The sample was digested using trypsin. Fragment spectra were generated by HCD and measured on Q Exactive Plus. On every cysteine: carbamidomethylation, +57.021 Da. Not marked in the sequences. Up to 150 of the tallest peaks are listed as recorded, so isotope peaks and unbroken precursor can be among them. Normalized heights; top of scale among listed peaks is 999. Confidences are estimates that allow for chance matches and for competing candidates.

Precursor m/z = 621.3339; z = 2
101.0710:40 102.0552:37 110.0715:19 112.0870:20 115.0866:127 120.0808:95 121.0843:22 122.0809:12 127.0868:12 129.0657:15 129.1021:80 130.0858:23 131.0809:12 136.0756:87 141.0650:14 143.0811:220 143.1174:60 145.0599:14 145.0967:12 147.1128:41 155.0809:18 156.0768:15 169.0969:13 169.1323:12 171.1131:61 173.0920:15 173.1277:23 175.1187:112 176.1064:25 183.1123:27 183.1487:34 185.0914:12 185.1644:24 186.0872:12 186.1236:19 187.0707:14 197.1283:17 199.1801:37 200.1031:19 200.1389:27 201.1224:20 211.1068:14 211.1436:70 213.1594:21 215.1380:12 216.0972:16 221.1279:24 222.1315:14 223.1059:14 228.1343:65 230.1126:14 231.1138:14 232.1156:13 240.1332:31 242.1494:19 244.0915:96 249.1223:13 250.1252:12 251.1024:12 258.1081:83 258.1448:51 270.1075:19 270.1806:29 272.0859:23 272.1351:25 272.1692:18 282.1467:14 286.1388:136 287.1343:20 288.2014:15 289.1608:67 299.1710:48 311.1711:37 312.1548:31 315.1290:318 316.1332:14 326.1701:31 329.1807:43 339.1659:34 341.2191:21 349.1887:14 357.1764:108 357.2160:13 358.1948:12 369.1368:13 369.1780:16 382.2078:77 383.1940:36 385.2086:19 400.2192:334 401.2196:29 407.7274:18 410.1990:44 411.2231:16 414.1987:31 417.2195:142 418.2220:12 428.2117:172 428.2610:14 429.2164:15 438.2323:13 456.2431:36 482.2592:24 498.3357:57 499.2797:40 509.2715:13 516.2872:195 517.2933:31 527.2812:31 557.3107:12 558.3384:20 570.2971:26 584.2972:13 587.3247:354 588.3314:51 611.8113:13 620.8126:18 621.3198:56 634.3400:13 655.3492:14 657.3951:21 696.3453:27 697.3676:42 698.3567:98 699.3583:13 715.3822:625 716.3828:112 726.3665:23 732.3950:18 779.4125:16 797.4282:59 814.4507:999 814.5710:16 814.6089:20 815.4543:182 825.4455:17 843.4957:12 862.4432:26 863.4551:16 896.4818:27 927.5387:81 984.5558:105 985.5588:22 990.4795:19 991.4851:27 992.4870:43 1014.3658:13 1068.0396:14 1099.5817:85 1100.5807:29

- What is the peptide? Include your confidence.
  AADGIVQAVQNR
Match probability: 0.99
Not ruled out: -

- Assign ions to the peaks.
  101.07 is immonium Q; 112.09 is immonium R-NH3; 115.09 is a2+; 143.08 is b2+; 143.12 is int(GI-CO); 171.11 is int(GI); 175.12 is y1+; 185.16 is int(IV-CO); 187.07 is int(AD); 200.10 is int(QA); 200.14 is int(VQ-CO); 213.16 is int(IV); 228.13 is int(VQ); 230.11 is a3+; 244.09 is int(ADG); 258.11 is b3+; 270.18 is int(GIV); 272.14 is y2-NH3+; 286.14 is int(DGI); 287.13 is a4+; 289.16 is y2+; 299.17 is int(VQA); 315.13 is b4+; 316.13 is b4+ iso1; 341.22 is int(IVQ); 357.18 is int(ADGI); 358.19 is y6++; 385.21 is int(DGIV); 400.22 is a5+; 401.22 is a5+ iso1; 407.73 is y7++; 410.20 is b5-H2O+; 417.22 is y3+; 418.22 is y3+ iso1; 428.21 is b5+; 429.22 is b5+ iso1; 509.27 is b6-H2O+; 516.29 is y4+; 517.29 is y4+ iso1; 527.28 is b6+; 570.30 is y5-NH3+; 587.32 is y5+; 588.33 is y5+ iso1; 698.36 is y6-NH3+; 699.36 is y6-NH3+ iso1; 715.38 is y6+; 716.38 is y6+ iso1; 797.43 is y7-NH3+; 814.45 is y7+; 815.45 is y7+ iso1; 825.45 is b9+; 927.54 is y8+; 984.56 is y9+; 985.56 is y9+ iso1; 1099.58 is y10+; 1100.58 is y10+ iso1

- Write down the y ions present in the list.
  y1, y2, y3, y4, y5, y6, y7, y8, y9 and y10.